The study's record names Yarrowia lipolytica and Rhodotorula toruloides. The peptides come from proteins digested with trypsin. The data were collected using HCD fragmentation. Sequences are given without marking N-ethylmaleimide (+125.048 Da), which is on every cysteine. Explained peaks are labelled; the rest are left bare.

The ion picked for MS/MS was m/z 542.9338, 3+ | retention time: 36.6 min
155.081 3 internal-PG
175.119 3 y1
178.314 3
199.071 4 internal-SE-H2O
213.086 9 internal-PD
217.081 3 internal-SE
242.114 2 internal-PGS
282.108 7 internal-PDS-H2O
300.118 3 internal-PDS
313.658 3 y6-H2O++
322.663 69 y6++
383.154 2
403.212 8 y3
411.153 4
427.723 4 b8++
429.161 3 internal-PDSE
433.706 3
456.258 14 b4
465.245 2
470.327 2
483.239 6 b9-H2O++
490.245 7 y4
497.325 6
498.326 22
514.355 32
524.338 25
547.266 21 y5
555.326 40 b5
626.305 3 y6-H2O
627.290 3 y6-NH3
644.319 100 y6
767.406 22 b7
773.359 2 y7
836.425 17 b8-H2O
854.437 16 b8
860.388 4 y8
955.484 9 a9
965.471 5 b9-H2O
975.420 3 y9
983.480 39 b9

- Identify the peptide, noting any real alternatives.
  IRADVPDSEPGSPMR (almost certain, 99%)

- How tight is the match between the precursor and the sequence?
  The calculated m/z is 542.9350, so the error is -2.2 ppm.

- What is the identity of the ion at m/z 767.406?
  At m/z 767.406 the ion is b7, which denotes the first 7 residues (IRADVPD), charge 1+.

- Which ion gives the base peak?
  m/z 644.319 represents y6, namely the last 6 residues (PGSPMR), charge 1+.

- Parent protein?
  histidine kinase (RHTO0S_23e01970g, A0A061BIH3, Rhodotorula toruloides), residues 1094 to 1108; number of other genes with the same peptide: 2.